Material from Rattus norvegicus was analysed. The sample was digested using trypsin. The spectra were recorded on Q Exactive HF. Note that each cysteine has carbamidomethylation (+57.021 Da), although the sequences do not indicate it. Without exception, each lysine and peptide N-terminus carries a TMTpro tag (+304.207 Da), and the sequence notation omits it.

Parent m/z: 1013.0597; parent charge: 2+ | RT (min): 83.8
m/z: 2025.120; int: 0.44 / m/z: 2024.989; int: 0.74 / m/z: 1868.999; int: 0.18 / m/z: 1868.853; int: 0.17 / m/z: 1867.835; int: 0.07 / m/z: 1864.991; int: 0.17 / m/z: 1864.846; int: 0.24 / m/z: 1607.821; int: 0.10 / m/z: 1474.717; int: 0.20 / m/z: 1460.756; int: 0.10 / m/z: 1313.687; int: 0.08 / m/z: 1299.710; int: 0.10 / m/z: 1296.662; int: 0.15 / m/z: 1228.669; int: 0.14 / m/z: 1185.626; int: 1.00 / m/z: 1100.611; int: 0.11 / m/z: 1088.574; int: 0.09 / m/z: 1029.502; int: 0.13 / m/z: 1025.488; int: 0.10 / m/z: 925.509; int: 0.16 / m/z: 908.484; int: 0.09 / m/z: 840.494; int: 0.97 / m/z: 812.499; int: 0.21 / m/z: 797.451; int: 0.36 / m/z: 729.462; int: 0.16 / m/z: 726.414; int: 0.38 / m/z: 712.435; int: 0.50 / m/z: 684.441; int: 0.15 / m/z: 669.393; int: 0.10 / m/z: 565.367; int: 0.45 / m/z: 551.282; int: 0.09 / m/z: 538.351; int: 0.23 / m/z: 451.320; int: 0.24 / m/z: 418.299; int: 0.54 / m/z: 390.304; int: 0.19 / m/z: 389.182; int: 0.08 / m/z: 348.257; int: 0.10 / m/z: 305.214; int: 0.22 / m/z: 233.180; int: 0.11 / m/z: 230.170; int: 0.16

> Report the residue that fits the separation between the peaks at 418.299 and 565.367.
The interval measures 147.068 and matches phenylalanine (F), residue mass 147.068.

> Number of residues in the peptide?
Residues: 12.

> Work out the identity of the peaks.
[(305.214, "cleaved tag"), (389.182, "internal QPY"), (390.304, "a1"), (418.299, "b1"), (451.320, "y1"), (538.351, "y2"), (565.367, "b2"), (669.393, "y3"), (684.441, "a3"), (712.435, "b3"), (726.414, "y4"), (797.451, "y5"), (812.499, "a4"), (840.494, "b4"), (908.484, "y6-NH3"), (925.509, "y6"), (1088.574, "y7"), (1100.611, "b6"), (1185.626, "y8"), (1228.669, "b7"), (1296.662, "y9-NH3"), (1299.710, "b8"), (1313.687, "y9"), (1460.756, "y10"), (1607.821, "y11"), (2025.120, "prec")]

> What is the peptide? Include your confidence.
* LFFQPYQAGMSK, 0.99

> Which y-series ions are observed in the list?
y1, y2, y3, y4, y5, y6, y7, y8, y9, y10 and y11.